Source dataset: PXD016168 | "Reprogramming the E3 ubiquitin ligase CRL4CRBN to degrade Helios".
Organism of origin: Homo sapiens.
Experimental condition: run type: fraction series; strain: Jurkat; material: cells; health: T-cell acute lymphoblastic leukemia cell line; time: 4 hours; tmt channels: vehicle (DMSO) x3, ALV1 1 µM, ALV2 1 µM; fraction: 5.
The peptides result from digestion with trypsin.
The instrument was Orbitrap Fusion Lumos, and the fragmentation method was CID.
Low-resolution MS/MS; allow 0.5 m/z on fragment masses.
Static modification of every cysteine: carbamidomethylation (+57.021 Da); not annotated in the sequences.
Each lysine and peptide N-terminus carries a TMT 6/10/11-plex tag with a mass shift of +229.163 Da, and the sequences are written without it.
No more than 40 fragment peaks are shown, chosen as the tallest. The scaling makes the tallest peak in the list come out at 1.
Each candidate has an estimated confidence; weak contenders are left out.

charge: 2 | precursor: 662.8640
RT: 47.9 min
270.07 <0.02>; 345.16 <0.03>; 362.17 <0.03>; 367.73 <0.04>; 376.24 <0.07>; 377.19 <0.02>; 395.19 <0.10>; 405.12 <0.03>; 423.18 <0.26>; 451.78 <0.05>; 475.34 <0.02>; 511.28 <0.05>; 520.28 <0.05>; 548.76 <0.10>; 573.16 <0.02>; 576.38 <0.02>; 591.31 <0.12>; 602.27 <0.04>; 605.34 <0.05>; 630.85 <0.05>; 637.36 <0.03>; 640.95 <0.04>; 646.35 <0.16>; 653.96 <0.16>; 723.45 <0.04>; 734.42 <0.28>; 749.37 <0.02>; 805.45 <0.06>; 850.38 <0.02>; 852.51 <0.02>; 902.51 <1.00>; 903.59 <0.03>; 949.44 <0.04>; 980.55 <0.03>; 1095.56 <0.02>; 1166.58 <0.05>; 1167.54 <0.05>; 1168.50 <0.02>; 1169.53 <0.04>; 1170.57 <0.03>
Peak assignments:
m/z 362.17: y4++
m/z 376.24: y1
m/z 377.19: y1 isotope
m/z 475.34: y2
m/z 576.38: y3
m/z 602.27: b3
m/z 653.96: precursor-H2O++
m/z 723.45: y4
m/z 749.37: b4
m/z 850.38: b5
m/z 852.51: y5
Assignment: QDEM(ox)TVK
Confidence: 0.85
Mods: oxidation on M4
Precursor mass error: +1.8 ppm
Explained intensity: 14%
Cleavages seen: 5 of 6